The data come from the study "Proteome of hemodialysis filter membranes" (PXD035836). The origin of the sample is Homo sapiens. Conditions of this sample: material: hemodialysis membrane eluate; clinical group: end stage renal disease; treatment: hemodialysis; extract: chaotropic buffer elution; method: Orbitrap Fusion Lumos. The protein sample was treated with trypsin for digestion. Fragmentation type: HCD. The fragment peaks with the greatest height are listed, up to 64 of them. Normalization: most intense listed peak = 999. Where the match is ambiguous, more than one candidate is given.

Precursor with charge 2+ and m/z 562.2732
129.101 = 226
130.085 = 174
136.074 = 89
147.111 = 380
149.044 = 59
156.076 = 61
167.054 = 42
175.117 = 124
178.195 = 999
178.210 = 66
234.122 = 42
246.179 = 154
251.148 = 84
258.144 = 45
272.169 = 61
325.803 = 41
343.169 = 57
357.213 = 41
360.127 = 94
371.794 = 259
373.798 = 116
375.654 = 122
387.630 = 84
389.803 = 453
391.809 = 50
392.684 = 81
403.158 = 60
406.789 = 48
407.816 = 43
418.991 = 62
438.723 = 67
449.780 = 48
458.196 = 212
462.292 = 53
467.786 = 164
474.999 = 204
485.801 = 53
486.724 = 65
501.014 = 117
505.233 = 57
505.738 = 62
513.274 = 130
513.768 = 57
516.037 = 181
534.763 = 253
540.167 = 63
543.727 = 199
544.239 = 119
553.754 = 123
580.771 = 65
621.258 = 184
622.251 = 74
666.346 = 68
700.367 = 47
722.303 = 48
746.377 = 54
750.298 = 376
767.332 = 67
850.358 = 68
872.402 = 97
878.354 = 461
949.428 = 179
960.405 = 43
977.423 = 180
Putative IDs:
1) RADDYEQVK	near certain
PTMs: none
Theoretical neutral mass: 1122.5306 Da
Precursor mass error: +1.2 ppm
Intensity explained: 38%
Bonds covered: 6 of 8
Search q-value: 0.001
Protein match: V-type proton ATPase subunit d 1 (ATP6V0D1, P61421)
Precursor neutral mass: 1122.532 Da
Order not shown by the fragments: R1-D3
Peak identities: y1-H2O = 129.10, y1-NH3 = 130.09, immonium Y = 136.07, y1 = 147.11, y2 = 246.18, b3 = 343.17, y3-NH3 = 357.21, b6^2 = 375.65, b4 = 458.20, prec-NH3^2 = 553.75, b5 = 621.26, y5 = 666.35, a6 = 722.30, b6 = 750.30, a7 = 850.36, b7 = 878.35, a8 = 949.43, b8-NH3 = 960.41, b8 = 977.42